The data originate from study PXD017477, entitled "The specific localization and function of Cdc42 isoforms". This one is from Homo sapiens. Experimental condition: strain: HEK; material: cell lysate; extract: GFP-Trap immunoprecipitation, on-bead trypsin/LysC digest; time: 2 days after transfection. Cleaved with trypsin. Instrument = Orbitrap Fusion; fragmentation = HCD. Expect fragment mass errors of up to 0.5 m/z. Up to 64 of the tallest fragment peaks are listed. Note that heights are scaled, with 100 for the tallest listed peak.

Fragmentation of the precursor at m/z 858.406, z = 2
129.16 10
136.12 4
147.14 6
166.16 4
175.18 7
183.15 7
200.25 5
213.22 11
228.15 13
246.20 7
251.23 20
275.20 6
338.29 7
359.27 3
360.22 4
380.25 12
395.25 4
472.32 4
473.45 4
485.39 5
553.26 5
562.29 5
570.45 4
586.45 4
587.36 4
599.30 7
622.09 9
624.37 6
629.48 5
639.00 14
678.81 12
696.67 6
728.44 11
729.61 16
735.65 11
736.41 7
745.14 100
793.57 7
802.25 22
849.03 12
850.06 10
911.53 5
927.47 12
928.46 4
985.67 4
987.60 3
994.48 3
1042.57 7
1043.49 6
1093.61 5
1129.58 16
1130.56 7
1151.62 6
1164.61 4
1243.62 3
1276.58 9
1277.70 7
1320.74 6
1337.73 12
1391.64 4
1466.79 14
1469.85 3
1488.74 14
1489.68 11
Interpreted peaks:
mz,ion
175.18,y(1) +R
338.29,y(2) +Y
485.39,y(3) +F
599.30,y(4) +N
728.44,y(5) +E
927.47,y(7) +AK
1042.57,y(8) +D
1129.58,y(9) +S
1276.58,y(10) +F
639.00,y(10)++
1391.64,y(11) +D
1488.74,y(12) +P
745.14,y(12)++
802.25,y(13)++ +N
228.15,b(2) +LN
587.36,b(5) +PDF
570.45,b(5)-NH3
200.25,a(2)
136.12,Imm-Y
928.46,y(7) isotope
1043.49,y(8) isotope
1130.56,y(9) isotope
1277.70,y(10) isotope
1489.68,y(12) isotope
Leading candidate: LNPDFSDAKENFYR (0.99)
Bonds covered: 12 of 13; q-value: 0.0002; Protein: Protein arginine N-methyltransferase 9 (PRMT9, Q6P2P2); Taxon: Homo sapiens; Precursor neutral mass: 1714.797 Da